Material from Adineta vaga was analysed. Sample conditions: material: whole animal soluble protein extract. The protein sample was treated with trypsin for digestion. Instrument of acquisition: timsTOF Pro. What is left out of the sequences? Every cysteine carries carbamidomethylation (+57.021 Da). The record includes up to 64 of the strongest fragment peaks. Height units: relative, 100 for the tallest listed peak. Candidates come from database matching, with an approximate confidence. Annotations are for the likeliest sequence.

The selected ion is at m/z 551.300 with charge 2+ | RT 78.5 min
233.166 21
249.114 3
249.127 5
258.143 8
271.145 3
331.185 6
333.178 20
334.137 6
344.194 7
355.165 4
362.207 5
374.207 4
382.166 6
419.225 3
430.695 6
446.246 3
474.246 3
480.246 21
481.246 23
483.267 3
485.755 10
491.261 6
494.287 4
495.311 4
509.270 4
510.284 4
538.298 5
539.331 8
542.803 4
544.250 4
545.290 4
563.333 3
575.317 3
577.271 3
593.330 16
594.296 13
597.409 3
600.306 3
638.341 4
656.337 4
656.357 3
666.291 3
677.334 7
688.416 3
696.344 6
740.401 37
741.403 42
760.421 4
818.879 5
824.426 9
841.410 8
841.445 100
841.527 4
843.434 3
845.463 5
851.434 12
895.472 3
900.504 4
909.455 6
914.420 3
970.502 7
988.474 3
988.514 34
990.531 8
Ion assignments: 333.178 -> y3+ | 480.246 -> y4+ | 593.330 -> y5+ | 740.401 -> y6+ | 841.445 -> y7+ | 988.514 -> y8+ | 362.207 -> b3+ | 509.270 -> b4+ | 258.143 -> y2-H2O+ | 575.317 -> y5-H2O+ | 824.426 -> y7-NH3+ | 970.502 -> y8-H2O+ | 485.755 -> y8-H2O++ | 344.194 -> b3-H2O+ | 491.261 -> b4-H2O+ | 233.166 -> a2+ | 334.137 -> int. FGE
ID: LFTFLFGEK - almost certain
Calculated monoisotopic mass: 1100.5906 Da
Share of listed intensity explained: 53%
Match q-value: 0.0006
Order not fixed by the main ion series: G7-K9